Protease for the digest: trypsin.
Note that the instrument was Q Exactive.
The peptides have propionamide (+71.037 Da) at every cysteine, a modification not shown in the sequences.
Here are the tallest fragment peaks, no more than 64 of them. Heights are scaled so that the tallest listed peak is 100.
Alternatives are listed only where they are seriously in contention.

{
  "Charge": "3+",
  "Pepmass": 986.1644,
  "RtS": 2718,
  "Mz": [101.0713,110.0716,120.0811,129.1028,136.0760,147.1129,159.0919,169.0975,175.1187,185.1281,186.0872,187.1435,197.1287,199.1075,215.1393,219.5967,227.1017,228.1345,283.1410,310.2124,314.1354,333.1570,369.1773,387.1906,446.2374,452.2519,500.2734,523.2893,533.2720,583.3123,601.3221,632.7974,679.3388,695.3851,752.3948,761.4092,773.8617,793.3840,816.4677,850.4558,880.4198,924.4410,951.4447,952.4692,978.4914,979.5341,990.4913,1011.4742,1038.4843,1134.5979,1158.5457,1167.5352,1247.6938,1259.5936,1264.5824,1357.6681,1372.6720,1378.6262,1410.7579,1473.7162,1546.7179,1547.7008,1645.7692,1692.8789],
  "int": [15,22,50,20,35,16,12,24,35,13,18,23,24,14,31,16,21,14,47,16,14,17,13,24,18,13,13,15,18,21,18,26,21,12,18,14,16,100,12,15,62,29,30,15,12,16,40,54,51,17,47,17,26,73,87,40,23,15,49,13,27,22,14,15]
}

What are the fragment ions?
y1 175.1187 | y4 446.2374 | y5 533.2720 | y7 793.3840 | y8 880.4198 | y9 951.4447 | y10 1038.4843 | y11 1167.5352 | y12 1264.5824 | y12++ 632.7974 | y13 1378.6262 | y15 1546.7179 | y15++ 773.8617 | b3 186.0872 | b4 333.1570 | b12 1134.5979 | b13 1247.6938 | b14 1410.7579 | b17 1692.8789 | b11-H2O++ 523.2893 | PA internal 169.0975 | AL internal 185.1281 | PE-CO internal 199.1075 | PE internal 227.1017 | LN internal 228.1345 | PAN internal 283.1410 | PES internal 314.1354 | PIHALY internal 695.3851 | immonium H 110.0716 | immonium F 120.0811 | immonium Y 136.0760

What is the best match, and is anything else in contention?
GGAFVGLNPIHALYPANPESASPYSPSSR
Est. probability: 99%
Competing matches: -

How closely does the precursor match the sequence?
The mass error is +6.7 ppm, as the calculated m/z is 986.1578.

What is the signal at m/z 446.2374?
Assignment for m/z 446.2374: y4, i.e. the last 4 residues (PSSR), charge 1+.

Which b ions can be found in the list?
b3, b4, b12, b13, b14 and b17.

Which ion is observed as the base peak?
Ion: y7. m/z: 793.3840. Corresponds to the last 7 residues (PYSPSSR), charge 1+.